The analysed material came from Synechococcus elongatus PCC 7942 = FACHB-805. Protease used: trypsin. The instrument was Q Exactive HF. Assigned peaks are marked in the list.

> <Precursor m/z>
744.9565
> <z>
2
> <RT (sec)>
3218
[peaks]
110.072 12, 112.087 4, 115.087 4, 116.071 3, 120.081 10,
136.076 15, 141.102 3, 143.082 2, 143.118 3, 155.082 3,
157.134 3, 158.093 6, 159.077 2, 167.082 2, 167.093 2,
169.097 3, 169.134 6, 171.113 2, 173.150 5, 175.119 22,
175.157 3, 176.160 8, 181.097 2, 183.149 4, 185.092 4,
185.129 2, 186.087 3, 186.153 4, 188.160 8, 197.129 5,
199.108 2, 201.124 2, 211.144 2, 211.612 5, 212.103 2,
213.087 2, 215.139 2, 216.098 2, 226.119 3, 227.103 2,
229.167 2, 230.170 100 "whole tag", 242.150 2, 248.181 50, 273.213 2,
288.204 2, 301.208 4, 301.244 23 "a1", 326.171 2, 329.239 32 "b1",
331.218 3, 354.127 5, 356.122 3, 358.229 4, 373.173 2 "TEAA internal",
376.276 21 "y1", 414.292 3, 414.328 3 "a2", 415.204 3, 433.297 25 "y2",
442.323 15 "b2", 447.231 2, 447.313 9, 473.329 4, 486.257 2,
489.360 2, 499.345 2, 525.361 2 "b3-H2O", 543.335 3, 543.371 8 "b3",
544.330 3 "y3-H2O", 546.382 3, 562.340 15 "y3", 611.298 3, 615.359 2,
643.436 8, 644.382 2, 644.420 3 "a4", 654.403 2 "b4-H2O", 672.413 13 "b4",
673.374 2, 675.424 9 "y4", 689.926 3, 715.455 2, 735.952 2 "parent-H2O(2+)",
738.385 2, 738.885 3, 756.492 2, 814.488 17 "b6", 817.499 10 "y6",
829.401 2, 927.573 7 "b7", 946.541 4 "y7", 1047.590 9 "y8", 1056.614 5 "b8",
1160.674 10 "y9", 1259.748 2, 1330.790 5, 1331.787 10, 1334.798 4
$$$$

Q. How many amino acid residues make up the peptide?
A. It has 10 residues.

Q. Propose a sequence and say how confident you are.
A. [+229.1629]-VLTEAAIEGK[+229.1629] (0.99)

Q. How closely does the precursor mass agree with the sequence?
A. Taking 744.9555 as the calculated m/z, the error equals +1.3 ppm.

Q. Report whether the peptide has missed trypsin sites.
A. The peptide contains none.

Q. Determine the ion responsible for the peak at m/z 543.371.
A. At m/z 543.371: b3, corresponding to the first 3 residues (VLT), charge 1+.

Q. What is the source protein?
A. DNA-directed RNA polymerase subunit beta' (rpoC2, Q31N15), residues 1204 to 1213; the same sequence is also encoded elsewhere (other genes: 1).